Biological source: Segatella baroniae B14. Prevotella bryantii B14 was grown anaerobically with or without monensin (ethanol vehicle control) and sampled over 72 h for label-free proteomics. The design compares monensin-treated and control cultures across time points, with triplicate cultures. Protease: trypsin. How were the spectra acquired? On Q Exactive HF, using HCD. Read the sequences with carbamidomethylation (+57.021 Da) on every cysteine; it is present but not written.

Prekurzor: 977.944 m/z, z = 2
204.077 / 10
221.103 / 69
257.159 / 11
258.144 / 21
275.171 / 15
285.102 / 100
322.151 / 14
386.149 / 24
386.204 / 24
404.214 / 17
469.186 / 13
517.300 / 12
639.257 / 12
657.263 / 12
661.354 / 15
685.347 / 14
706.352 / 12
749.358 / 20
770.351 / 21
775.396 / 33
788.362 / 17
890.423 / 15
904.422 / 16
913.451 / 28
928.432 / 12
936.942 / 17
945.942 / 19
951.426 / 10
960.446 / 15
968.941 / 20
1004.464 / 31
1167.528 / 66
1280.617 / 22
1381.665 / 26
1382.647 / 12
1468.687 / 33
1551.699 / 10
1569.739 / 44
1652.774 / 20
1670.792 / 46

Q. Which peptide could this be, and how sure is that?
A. {"M[+15.9949]HTTSTIYNDNGSIEQK": "very strong"}

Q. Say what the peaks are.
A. b2-CH4SO (221.10), y2-H2O (257.16), y2-NH3 (258.14), y2 (275.17), b2 (285.10), b3-CH4SO (322.15), b3 (386.15), y3-H2O (386.20), y3 (404.21), b4-H2O (469.19), y4 (517.30), b11-NH3++ (639.26), b6-H2O (657.26), y6 (661.35), b7-H2O (770.35), y7 (775.40), b7 (788.36), y8 (890.42), y16++ (904.42), prec-CH4SO++ (945.94), b8 (951.43), prec-H2O++ (968.94), y9 (1004.46), y10 (1167.53), y11 (1280.62), y12 (1381.67), y13 (1468.69), y14 (1569.74), y15-H2O (1652.77), y15 (1670.79)

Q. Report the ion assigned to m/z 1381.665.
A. The peak at m/z 1381.665 is y12: the last 12 residues (TIYNDNGSIEQK), charge 1+.

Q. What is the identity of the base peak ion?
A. Ion b2 is the peak at m/z 285.102: the first 2 residues (MH), charge 1+.

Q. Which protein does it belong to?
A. Outer membrane protein beta-barrel domain-containing protein (PBR_0448, D8DUG8), residues 694 to 710.

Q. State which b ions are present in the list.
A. b2, b3, b7 and b8.